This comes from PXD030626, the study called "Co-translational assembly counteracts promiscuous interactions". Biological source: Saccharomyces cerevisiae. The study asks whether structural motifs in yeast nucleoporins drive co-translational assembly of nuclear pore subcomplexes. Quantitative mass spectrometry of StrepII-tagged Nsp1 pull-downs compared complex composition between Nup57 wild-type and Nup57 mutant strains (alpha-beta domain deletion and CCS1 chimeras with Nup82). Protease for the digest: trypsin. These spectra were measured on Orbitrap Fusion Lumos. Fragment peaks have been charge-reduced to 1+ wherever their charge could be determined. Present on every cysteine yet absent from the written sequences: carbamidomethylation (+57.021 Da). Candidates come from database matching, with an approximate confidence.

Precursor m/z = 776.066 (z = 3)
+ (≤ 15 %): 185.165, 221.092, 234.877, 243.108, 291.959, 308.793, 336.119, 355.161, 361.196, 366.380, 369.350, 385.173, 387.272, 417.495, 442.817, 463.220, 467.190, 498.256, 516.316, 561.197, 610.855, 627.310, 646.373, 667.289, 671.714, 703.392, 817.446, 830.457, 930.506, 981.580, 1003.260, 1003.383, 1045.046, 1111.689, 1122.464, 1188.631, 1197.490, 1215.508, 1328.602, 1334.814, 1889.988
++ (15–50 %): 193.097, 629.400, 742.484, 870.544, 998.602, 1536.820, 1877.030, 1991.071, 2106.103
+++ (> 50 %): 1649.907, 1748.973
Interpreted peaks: none made
Rank 1: no reliable match
Neutral mass: 2325.176 Da